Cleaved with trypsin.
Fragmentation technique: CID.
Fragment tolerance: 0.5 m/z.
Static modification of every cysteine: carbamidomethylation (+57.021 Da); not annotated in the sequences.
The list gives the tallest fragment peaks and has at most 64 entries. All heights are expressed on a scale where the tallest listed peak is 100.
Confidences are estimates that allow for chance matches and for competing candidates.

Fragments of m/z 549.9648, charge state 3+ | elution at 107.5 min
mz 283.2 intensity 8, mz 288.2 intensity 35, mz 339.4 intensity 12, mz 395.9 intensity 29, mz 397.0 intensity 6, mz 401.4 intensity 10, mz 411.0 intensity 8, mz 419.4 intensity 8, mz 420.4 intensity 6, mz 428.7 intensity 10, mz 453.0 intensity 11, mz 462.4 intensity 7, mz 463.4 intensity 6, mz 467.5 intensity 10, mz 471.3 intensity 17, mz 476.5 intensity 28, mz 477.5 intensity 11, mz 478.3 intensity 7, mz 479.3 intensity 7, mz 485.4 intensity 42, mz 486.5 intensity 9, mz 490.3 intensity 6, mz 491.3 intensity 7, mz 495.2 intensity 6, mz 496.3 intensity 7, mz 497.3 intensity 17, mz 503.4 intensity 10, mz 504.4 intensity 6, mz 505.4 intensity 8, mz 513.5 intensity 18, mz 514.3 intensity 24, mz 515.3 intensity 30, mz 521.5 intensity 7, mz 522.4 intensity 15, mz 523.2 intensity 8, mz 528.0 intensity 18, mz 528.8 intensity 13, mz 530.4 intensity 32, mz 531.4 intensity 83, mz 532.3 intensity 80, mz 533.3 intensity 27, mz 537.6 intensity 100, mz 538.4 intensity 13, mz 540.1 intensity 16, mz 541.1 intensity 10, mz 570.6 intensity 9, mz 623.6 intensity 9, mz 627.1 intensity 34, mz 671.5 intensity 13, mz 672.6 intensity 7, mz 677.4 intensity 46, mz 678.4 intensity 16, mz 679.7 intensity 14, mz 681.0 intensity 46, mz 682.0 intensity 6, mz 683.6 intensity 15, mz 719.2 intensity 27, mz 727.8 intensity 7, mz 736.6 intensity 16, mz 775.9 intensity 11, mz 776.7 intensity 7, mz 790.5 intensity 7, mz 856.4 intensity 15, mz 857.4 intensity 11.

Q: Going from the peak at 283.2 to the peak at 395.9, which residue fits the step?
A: It works out to 112.7, which fits leucine or isoleucine (L/I) (residue mass 113.1).

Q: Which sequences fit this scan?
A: PNAIISVEGINHDIR
Est. probability: 99%

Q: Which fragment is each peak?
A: 283.2 -> b3, 288.2 -> y2, 395.9 -> b4, 397.0 -> b4 iso1, 540.1 -> y4, 570.6 -> y10^2, 623.6 -> b12^2, 627.1 -> y11^2, 681.0 -> b13^2, 683.6 -> y12^2, 775.9 -> y14^2

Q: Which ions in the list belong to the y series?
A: y2, y4, y10, y11, y12 and y14.